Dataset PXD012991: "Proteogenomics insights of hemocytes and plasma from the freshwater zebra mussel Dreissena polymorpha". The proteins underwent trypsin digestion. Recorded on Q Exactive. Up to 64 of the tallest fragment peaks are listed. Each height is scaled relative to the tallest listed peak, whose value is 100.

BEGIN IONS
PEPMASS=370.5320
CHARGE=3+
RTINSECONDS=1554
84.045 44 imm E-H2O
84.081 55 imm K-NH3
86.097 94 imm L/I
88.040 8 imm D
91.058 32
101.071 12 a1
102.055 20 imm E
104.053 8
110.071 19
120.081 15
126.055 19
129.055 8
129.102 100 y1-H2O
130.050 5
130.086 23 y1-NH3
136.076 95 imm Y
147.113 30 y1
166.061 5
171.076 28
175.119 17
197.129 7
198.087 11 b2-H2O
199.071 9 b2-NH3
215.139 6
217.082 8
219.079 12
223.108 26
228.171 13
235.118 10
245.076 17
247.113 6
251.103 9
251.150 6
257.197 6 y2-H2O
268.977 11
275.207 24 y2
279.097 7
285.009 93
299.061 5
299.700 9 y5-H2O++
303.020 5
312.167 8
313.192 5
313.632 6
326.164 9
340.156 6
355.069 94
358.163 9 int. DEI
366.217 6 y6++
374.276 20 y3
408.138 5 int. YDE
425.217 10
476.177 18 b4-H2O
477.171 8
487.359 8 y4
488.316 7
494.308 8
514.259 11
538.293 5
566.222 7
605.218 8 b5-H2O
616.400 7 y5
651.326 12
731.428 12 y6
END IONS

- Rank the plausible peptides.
  QSYDEIVKK, probability 0.99

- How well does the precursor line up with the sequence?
  The calculated value is m/z 370.5328, and the resulting error is -2.0 ppm.

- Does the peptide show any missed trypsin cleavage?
  Cleavage was missed after K8, for a total of 1.